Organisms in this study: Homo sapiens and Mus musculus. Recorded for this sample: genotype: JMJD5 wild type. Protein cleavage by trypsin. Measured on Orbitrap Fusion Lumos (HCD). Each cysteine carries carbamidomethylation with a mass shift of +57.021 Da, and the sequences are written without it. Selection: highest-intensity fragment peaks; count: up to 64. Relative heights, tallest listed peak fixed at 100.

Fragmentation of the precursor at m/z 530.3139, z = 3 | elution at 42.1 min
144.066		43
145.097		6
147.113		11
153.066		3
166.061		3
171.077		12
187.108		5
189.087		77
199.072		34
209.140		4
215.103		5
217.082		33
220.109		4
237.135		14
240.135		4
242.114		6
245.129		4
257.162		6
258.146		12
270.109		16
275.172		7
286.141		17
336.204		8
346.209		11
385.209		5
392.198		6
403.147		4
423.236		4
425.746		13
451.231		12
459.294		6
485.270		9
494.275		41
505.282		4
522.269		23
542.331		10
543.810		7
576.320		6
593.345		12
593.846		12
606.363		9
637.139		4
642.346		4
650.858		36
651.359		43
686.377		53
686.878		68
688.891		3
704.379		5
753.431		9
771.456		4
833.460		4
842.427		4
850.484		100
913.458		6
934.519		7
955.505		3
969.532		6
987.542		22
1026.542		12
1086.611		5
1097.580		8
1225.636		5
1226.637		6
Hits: {"VLSRALMYIPQLGK": 0.90}
Chemical formula: C73H125N19O18S
Calculated mass: 1587.9171 Da
Precursor error: +1.8 ppm
Cleavages seen: 5 of 13
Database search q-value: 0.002
Observed mass: 1587.920 Da
Stretches of unproven order: V1-L2, S3-M7, P10-G13
Fragment matches: y1 147.113, y5 542.331, b8 934.519, y2-NH3 187.108, b7 771.456, y12++ 688.891
Another precursor seems to contribute: DTADVVHPFFLAQK (3+), giving b2 217.082, y2 275.172, y3 346.209, b4 403.147, y4 459.294, y5 606.363, y6 753.431, y7 850.484, y8 987.542, y9 1086.611